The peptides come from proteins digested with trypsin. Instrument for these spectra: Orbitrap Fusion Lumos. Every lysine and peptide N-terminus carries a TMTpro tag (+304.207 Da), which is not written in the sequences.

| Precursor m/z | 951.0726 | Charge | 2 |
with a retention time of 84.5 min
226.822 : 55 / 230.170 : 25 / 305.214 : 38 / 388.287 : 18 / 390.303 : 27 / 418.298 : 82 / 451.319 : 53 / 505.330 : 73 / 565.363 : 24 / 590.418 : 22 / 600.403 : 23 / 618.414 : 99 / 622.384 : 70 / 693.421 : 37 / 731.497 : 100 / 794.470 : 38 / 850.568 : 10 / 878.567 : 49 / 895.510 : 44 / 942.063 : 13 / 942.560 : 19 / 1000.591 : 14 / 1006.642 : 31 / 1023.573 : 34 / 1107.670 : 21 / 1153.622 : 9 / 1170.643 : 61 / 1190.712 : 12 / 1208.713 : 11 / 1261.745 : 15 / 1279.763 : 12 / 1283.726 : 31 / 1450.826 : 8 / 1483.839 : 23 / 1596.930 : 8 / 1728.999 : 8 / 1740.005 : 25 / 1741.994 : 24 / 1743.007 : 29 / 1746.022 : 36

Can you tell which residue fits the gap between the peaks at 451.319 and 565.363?
A difference of 114.044 is observed; it matches asparagine (N), residue mass 114.043.

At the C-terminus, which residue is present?
Residue: lysine (K).

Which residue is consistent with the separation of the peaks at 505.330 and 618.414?
The two peaks differ by 113.084; this matches leucine or isoleucine (L/I), residue mass 113.084.

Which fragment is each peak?
305.214 → whole tag
390.303 → a1+
418.298 → b1+
451.319 → y1+
505.330 → b2+
565.363 → y2+
590.418 → a3+
600.403 → b3-H2O+
618.414 → b3+
622.384 → y3+
693.421 → y4+
731.497 → b4+
794.470 → y5+
850.568 → a5+
878.567 → b5+
895.510 → y6+
942.063 → parent-H2O++
942.560 → parent-NH3++
1023.573 → y7+
1107.670 → b7+
1153.622 → y8-NH3+
1170.643 → y8+
1190.712 → b8-H2O+
1208.713 → b8+
1261.745 → b9-H2O+
1279.763 → b9+
1283.726 → y9+
1450.826 → b11+
1483.839 → y11+

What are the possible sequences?
LSIIFQTTAGNK
ID confidence: almost certain
Close rivals: none found

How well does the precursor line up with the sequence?
The mass error is +1.4 ppm, as the calculated m/z is 951.0712.

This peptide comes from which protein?
ABC transporter, substrate binding protein (appA, Q6ML31), residues 397 to 408.

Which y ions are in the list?
y1, y2, y3, y4, y5, y6, y7, y8, y9 and y11.

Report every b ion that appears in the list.
b1, b2, b3, b4, b5, b7, b8, b9 and b11.